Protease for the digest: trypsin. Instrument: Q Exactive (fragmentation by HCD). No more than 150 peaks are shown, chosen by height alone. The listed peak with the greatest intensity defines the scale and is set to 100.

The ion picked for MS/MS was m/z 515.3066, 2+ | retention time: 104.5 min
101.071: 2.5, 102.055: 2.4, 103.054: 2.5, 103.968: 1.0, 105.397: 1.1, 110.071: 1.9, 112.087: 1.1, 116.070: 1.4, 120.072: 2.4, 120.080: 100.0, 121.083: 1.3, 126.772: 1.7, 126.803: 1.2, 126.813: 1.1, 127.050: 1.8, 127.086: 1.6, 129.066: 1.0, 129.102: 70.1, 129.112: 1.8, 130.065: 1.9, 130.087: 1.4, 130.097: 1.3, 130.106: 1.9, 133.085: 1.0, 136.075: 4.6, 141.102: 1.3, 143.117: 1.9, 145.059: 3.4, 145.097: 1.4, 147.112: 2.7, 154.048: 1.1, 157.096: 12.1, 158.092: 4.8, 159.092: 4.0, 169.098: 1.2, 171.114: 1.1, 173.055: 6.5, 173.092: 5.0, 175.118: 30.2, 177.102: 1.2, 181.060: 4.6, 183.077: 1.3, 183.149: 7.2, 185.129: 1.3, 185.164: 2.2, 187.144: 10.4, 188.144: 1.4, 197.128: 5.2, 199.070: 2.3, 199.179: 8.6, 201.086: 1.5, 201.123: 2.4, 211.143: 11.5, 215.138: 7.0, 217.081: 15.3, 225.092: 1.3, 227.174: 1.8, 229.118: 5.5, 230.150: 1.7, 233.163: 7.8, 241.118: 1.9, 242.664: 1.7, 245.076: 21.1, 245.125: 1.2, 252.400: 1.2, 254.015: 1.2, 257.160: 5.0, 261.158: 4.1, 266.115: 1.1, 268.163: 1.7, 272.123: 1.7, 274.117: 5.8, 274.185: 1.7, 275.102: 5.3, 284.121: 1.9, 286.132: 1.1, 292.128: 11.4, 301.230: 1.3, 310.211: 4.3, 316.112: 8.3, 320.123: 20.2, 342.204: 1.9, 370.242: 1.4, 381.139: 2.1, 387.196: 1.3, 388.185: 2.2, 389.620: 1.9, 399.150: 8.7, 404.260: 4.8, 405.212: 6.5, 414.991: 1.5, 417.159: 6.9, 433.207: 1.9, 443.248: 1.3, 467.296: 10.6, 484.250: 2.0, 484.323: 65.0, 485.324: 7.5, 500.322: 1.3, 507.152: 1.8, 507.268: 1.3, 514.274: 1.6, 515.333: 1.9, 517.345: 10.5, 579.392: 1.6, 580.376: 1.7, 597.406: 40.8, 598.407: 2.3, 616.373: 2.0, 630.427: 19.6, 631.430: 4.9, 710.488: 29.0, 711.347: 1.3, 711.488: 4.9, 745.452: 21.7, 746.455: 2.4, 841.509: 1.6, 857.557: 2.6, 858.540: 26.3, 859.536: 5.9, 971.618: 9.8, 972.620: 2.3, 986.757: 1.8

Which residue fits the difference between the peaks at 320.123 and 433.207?
The gap comes to 113.084. The residue that fits is leucine or isoleucine (L/I), residue mass 113.084.

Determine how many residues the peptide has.
Residue count: 9.

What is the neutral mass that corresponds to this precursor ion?
Using (m/z − 1.00728) × 2, the mass is 1028.599 Da.

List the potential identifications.
N[Deamidated]GFLLPLVR
Reliability: 0.98
Not ruled out: -

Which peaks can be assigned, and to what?
112.09 imm(R-17), 120.08 imm(F), 121.08 imm(F) isotope, 129.11 imm(R), 145.06 a2, 158.09 y1-17, 173.06 b2, 175.12 y1, 183.15 internal LP-28, 199.18 internal LL-28, 211.14 internal LP, 227.17 internal LL, 233.16 internal FL-28, 242.66 y4^2, 257.16 y2-17, 261.16 internal FL, 274.19 y2, 292.13 a3, 310.21 internal PLV, 320.12 b3, 370.24 y3-17, 405.21 a4, 433.21 b4, 467.30 y4-17, 484.32 y4, 485.32 y4 isotope, 580.38 y5-17, 597.41 y5, 598.41 y5 isotope, 710.49 y6, 711.49 y6 isotope, 857.56 y7

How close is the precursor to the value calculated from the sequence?
The calculated m/z comes out at 515.3082, for an error of -3.1 ppm.

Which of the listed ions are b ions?
b2, b3 and b4.